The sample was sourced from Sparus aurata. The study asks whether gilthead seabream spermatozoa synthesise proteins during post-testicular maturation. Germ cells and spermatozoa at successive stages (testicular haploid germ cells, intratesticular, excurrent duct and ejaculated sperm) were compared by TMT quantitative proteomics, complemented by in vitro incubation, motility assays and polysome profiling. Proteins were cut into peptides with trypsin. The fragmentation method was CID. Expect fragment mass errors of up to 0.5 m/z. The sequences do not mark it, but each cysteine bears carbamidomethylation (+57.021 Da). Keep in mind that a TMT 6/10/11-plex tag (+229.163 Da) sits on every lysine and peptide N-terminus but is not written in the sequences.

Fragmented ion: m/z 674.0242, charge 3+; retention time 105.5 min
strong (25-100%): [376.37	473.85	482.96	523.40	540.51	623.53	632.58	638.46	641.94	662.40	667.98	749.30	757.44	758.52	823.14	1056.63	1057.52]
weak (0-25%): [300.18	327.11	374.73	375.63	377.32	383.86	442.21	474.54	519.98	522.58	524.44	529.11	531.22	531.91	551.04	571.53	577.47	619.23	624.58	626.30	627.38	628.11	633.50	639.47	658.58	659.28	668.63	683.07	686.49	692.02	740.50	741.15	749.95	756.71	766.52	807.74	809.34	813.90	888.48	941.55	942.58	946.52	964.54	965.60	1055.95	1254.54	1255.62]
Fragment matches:
* 376.37 = y1
* 523.40 = y2
* 638.46 = y3
* 766.52 = y4
* 383.86 = y4++
* 964.54 = y6
* 482.96 = y6++
* 540.51 = y7++
* 632.58 = y9++
* 667.98 = y10++
* 571.53 = b3
* 686.49 = b4
* 757.44 = b5
* 941.55 = b7
* 1056.63 = b8
* 577.47 = b9++
* 628.11 = b10++
* 692.02 = b11++
* 749.30 = b12++
* 823.14 = b13++
* 946.52 = y6-H2O
* 519.98 = b8-H2O++
* 683.07 = b11-H2O++
* 813.90 = b13-H2O++
* 740.50 = b12-H2O++ or b5-NH3
* 377.32 = y1 iso1
* 524.44 = y2 iso1
* 639.47 = y3 iso1
* 758.52 = b5 iso1
* 942.58 = b7 iso1
* 965.60 = y6 iso1
* 1057.52 = b8 iso1
Best candidate: IIDDAPSDPTQDFK
P(correct): 99%
Modifications: only the fixed ones; Formula: C84[13C]8H144N18[15N]2O30; Matched intensity: 65%; Cleavages seen: 10 of 13; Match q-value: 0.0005; From protein: Ubiquitin carboxyl-terminal hydrolase (USP5, A0A671YHY2); Protein's organism: Sparus aurata; Measured neutral mass: 2019.051 Da